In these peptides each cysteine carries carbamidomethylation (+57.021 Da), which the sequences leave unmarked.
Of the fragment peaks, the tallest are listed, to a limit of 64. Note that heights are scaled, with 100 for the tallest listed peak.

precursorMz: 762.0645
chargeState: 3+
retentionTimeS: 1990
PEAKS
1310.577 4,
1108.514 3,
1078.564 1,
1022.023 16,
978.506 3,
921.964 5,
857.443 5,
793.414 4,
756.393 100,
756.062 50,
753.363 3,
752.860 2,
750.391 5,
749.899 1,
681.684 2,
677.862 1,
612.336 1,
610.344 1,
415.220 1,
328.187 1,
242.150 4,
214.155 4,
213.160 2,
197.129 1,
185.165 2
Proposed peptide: QLSLEQSFQRSQEIHQGLR - 99%
Monoisotopic mass: 2283.1720 Da; Intensity explained: 88%; Order taken from the database: F8-Q9, R10-I14, H15-R19
Marked peaks: 610.34 [y5] | 612.34 [y10^2+] | 749.90 [y12^2+] | 793.41 [y13^2+] | 857.44 [y14^2+] | 921.96 [y15^2+] | 978.51 [y16^2+] | 1022.02 [y17^2+] | 681.68 [y17^3+] | 1078.56 [y18^2+] | 242.15 [b2] | 214.16 [a2] | 756.06 [p-H2O^3+] | 756.39 [p-NH3^3+]

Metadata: Conditions of this sample: run type: standard. Ions fragmented via HCD. No biological sample was used; the peptides were synthesised.